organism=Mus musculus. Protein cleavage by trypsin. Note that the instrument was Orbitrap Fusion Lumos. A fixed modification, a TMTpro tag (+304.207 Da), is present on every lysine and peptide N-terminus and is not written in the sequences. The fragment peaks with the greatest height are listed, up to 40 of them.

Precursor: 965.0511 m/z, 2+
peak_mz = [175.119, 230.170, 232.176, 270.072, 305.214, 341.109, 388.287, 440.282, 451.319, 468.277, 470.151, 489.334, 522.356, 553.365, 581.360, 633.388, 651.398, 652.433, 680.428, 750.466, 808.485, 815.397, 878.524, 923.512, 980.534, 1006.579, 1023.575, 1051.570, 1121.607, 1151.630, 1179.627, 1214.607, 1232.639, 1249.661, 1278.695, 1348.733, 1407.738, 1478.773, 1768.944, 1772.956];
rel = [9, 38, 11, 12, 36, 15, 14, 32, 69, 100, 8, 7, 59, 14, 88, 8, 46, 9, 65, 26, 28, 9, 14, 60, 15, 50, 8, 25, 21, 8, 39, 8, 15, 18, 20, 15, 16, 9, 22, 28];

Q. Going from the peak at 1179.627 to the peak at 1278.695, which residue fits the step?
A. Gap of 99.068 observed, consistent with residue mass 99.068 for valine (V).

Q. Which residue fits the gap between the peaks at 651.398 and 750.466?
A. The residue mass of valine (V) is 99.068, which matches the gap of 99.068.

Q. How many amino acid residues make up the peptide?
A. Residues: 12.

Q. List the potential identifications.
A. YLVQDGAQVEAK
Conf.: 99%

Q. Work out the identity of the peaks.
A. 305.214 [intact tag], 440.282 [a1], 451.319 [y1], 468.277 [b1], 522.356 [y2], 553.365 [a2], 581.360 [b2], 633.388 [y3-18], 651.398 [y3], 652.433 [a3], 680.428 [b3], 750.466 [y4], 808.485 [b4], 878.524 [y5], 923.512 [b5], 980.534 [b6], 1006.579 [y7], 1023.575 [a7], 1051.570 [b7], 1121.607 [y8], 1151.630 [a8], 1179.627 [b8], 1232.639 [y9-17], 1249.661 [y9], 1278.695 [b9], 1348.733 [y10], 1407.738 [b10], 1478.773 [b11]

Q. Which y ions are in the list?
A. y1, y2, y3, y4, y5, y7, y8, y9 and y10.

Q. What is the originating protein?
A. Ankyrin-3 (Ank3, G5E8K5), residues 467 to 478.